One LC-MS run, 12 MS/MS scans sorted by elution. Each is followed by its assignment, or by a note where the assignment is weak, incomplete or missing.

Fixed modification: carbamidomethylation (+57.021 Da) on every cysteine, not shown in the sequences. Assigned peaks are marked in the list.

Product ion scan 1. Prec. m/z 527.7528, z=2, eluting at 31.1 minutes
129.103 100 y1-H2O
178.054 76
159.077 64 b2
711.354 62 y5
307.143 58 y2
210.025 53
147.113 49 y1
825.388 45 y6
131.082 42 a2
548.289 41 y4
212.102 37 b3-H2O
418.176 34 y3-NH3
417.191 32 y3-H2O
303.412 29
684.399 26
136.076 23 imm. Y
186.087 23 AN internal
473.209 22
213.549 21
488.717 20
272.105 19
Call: ASANYLQCK
Probability: 99%
Bonds covered: 6 of 8

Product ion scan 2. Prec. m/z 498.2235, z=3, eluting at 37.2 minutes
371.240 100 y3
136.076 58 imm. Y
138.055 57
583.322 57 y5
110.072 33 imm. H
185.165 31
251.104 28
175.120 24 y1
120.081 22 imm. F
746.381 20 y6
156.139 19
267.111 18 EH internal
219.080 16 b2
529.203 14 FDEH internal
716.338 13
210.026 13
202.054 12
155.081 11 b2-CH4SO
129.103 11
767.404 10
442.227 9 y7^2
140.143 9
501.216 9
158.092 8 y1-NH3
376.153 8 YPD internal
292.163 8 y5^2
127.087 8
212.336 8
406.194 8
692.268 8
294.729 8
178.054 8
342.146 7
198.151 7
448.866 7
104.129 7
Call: AM(+15.99)FDEHYPDPVR
Probability: 99%
Bonds covered: 6 of 11

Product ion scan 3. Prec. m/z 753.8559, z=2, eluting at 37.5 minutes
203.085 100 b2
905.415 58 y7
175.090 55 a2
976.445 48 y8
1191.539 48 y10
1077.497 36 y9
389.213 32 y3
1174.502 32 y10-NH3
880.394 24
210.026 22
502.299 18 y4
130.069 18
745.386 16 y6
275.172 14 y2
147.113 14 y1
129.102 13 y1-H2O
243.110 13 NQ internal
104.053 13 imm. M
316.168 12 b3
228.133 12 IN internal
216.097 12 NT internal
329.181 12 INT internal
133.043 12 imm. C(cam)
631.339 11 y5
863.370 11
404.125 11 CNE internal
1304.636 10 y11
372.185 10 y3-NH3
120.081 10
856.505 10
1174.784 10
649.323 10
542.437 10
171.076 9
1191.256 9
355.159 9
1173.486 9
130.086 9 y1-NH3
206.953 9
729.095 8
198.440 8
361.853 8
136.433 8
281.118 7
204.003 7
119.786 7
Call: MAINTACNELNQK
Probability: 99%
Bonds covered: 11 of 12

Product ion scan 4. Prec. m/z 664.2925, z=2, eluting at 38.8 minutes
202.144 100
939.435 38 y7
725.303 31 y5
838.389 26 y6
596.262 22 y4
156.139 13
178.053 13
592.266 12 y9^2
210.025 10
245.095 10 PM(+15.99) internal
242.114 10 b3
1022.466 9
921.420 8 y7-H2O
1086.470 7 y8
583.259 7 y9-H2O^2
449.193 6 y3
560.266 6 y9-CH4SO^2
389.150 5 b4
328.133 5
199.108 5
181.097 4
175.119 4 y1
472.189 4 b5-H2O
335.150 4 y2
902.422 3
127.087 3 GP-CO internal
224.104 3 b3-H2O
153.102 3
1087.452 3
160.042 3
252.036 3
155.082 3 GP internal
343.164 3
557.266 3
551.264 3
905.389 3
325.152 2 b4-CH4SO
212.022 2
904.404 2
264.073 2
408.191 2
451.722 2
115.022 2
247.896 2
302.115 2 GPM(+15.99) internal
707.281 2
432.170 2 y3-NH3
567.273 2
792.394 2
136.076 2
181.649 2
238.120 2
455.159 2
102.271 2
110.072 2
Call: SGPM(+15.99)TLEFNCR
Probability: 99%
Bonds covered: 9 of 10

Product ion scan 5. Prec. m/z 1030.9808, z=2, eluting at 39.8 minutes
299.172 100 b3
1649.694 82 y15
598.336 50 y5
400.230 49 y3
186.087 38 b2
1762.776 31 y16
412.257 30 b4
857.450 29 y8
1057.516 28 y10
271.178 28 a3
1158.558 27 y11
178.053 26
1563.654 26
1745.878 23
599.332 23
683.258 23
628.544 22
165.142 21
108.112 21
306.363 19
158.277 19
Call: NALLSCEDTAETSAPTPQR
Probability: 90%
Bonds covered: 8 of 18

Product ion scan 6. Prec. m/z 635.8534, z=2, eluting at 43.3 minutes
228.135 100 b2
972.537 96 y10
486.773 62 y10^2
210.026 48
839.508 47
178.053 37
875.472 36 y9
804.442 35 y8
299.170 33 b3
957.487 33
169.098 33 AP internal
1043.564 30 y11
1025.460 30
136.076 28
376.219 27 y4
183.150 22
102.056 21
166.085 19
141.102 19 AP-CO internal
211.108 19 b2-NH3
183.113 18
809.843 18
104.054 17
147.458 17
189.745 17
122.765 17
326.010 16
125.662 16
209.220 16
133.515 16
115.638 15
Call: LNAPASDIISAAK
Probability: 90%
Bonds covered: 5 of 12

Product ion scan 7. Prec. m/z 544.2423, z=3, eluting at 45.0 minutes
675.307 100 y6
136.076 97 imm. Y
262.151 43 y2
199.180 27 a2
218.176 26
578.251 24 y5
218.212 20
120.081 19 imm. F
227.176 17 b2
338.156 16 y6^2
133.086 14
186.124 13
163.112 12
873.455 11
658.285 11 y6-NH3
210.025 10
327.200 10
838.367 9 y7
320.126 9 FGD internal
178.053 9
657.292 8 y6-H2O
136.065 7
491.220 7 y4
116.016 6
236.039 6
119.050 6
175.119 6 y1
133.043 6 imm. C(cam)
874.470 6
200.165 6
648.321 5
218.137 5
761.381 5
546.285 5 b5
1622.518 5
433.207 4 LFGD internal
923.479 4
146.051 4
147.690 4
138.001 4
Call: ILFGDSCYPSNDSR
Probability: 99%
Bonds covered: 8 of 13; Protein's organism: Homo sapiens

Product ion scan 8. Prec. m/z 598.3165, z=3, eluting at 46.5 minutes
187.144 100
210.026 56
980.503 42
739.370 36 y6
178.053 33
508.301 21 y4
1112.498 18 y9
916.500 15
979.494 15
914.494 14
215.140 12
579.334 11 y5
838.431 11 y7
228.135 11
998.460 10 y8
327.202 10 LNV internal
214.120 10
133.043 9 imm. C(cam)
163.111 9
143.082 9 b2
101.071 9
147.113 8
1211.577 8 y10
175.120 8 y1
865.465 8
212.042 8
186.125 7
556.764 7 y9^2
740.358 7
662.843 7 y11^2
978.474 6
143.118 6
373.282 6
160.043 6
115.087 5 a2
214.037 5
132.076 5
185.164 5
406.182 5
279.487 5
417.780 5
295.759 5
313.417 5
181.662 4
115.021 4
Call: AALNVLVNCVCAPVHR
Probability: 99%
Bonds covered: 10 of 15

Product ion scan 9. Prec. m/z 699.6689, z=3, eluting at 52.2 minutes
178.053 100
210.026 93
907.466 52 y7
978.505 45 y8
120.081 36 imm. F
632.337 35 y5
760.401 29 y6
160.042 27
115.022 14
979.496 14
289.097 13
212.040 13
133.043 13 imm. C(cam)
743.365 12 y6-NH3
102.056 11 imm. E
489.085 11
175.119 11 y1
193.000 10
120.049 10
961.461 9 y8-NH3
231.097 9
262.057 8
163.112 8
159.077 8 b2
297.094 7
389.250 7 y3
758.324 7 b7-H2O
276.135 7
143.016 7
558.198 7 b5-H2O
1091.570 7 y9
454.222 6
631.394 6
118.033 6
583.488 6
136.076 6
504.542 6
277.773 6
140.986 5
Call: SACQESLTELAFQNETLR
Probability: 90%
Bonds covered: 8 of 17

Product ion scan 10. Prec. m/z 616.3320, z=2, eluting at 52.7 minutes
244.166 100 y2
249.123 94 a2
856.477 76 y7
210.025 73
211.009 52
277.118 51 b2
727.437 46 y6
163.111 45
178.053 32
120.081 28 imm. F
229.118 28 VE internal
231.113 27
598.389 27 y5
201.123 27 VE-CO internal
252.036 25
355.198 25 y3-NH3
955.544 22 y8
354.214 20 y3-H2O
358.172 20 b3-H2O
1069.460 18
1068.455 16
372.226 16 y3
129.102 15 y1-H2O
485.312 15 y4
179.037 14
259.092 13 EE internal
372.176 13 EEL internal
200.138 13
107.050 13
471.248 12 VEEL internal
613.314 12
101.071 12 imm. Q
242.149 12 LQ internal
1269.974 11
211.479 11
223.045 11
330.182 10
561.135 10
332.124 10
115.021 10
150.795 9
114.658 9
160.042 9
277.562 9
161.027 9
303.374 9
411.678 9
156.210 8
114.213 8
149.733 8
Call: EFVEELLQPK
Probability: 99%
Bonds covered: 7 of 9

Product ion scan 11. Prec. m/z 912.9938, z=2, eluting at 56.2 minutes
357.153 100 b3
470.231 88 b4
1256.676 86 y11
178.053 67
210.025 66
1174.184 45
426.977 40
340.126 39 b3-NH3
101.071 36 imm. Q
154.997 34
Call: NNQLVVNDLNVLDLNK
Probability: 60%
Other contenders: another sequence or form (confidence 40%)

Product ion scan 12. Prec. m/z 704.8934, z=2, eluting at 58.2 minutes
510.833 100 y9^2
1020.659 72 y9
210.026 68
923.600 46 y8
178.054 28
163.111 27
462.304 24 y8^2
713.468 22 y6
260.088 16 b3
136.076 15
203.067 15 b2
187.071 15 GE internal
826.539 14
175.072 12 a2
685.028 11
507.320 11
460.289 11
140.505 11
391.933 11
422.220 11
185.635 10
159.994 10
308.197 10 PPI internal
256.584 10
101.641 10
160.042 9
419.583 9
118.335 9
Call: SDGEPPIVNLVLR
Probability: 99%
Bonds covered: 5 of 12

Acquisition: Protein digestion was performed with trypsin. These are HCD spectra acquired on Q Exactive.